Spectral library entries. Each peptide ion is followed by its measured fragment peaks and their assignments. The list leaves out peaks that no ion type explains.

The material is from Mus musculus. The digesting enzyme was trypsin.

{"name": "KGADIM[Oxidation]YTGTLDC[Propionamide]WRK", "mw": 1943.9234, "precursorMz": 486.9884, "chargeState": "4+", "x": [120.08, 129.10, 130.09, 136.08, 147.11, 316.66, 332.17, 354.18, 372.19, 446.23, 485.27, 489.29, 525.26, 566.78, 568.31, 575.79, 632.30, 657.32, 657.82, 663.34, 778.37, 891.45, 1049.52], "rel_int": [18, 77, 12, 100, 25, 9, 11, 11, 28, 11, 62, 11, 32, 9, 12, 22, 14, 9, 9, 29, 36, 16, 13], "label": ["b3-H2O 2+", "y1-H2O", "y1-NH3", "imm. Y", "y1", "b6 2+", "y4 2+", "b4-H2O", "b4", "y6 2+", "b5", "y3", "y8 2+", "y9-H2O 2+", "b6-CH4SO", "y9 2+", "b6", "y10 2+", "y10 2+ 13C", "y4", "y5", "y6", "y8"]}
Certainty: 90%

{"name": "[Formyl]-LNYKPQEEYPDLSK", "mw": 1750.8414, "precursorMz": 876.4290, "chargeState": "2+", "x": [101.07, 114.09, 129.10, 130.09, 136.08, 142.09, 147.11, 185.09, 213.09, 216.13, 226.12, 228.13, 234.14, 238.12, 256.13, 292.16, 326.17, 347.23, 355.16, 391.20, 413.20, 419.19, 462.25, 484.20, 529.27, 530.26, 541.30, 559.31, 647.26, 667.34, 667.83, 722.37, 851.42, 867.92, 980.46, 1030.48, 1108.51, 1187.55, 1193.54, 1205.57, 1333.65, 1405.62, 1406.62], "rel_int": [5, 7, 100, 10, 94, 12, 21, 4, 18, 6, 12, 5, 31, 6, 91, 24, 10, 20, 13, 27, 9, 13, 4, 14, 8, 11, 5, 69, 18, 7, 8, 19, 8, 6, 8, 7, 5, 9, 6, 95, 6, 6, 9], "label": ["imm. Q", "a1", "y1-H2O", "y1-NH3", "imm. Y", "b1", "y1", "int PD-CO", "int PD", "y2-H2O", "int PQ", "a2", "y2", "b2-H2O", "b2", "int YK", "int PDL", "y3", "int PQE", "a3", "int PDLS", "b3", "y4", "int PQEE", "b4-H2O", "b4-NH3", "y5-H2O", "y5", "int PQEEY", "y11 2+", "y11 2+ 13C", "y6", "y7", "precursor-NH3 2+", "y8", "b8", "y9", "y10-H2O", "b9", "y10", "y11", "b11", "b11 13C"]}
Certainty: 85%